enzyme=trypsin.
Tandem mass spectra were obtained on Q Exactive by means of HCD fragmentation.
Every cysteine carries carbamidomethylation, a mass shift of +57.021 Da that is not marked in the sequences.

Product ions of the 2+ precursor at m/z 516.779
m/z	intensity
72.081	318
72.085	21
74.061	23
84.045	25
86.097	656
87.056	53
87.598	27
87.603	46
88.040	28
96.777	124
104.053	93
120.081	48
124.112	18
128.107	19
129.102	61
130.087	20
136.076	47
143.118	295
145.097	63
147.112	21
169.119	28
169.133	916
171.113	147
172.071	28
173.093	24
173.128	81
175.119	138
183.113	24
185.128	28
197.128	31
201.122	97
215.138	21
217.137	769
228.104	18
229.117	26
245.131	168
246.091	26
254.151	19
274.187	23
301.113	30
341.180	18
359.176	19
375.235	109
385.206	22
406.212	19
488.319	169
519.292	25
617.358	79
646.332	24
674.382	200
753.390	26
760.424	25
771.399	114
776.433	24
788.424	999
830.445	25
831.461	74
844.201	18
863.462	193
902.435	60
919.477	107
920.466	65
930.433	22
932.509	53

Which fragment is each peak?
y1 +R	175.119
y2 +V	274.187
y3 +T	375.235
y4 +I	488.319
y5 +E	617.358
y6 +G	674.382
y7 +N	788.424
b2 +LM	245.131
b3 +N	359.176
y7-NH3	771.399
y8-NH3	902.435
a2	217.137
NG internal	172.071
TV-CO internal	173.128
TV-H2O internal	183.113
IT-H2O internal	197.128
TV internal	201.122
IT internal	215.138
MN internal	246.091
NGE internal	301.113
immonium V	72.081
immonium T	74.061
immonium E-H2O	84.045
immonium L/I	86.097
immonium N	87.056
immonium M	104.053

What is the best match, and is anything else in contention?
LMNGEITVR (confidence 0.99)

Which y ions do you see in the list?
y1, y2, y3, y4, y5, y6 and y7.

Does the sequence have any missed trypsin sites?
None.

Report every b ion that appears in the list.
b2 and b3.

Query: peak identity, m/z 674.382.
The ion y6 gives the peak at m/z 674.382; it corresponds to the last 6 residues (GEITVR), charge 1+.